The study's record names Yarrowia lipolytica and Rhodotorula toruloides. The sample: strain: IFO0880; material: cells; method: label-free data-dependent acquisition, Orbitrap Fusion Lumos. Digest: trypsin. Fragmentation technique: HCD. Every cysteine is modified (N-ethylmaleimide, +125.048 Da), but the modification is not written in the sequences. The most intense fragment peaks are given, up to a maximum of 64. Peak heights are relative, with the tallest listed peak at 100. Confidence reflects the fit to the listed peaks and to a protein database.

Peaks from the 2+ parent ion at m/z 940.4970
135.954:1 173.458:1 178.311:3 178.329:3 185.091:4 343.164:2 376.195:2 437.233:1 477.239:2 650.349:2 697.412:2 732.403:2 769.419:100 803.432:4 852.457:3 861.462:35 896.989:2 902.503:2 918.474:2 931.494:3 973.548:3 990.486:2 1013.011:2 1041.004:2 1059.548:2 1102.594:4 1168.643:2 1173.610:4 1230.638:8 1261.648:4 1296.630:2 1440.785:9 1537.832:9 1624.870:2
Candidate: SAPSPPLGAEAVAAALTGGSR [99%]
Modifications: none; Formula: C80H134N24O28; Precursor error: -0.3 ppm; Matched intensity: 88%; Backbone bonds with an ion: 14 of 20; Source protein: BY PROTMAP: gi|472582215|gb|EMS19911.1| GTPase activating protein [Rhodosporidium toruloides NP11] gi|647399682|emb|CDR44592.1| RHTO0S09e06722g1_1 [Rhodosporidium toruloides] (FGENESH: predicted gene_11.68, A0A0K3CR83); Organism: Rhodotorula toruloides; Peptide ends: one end was not made by the enzyme
Peak identities:
y4	376.195
y5	477.239
y8	732.403
y9	803.432
y10	902.503
y11	973.548
y12	1102.594
y13	1173.610
y14	1230.638
y16	1440.785
y17	1537.832
y17^2	769.419
y18	1624.870
y19^2	861.462
y20^2	896.989
b4	343.164
b7	650.349
y19-H2O^2	852.457
b12-H2O	1059.548
parent-H2O^2	931.494
PS internal	185.091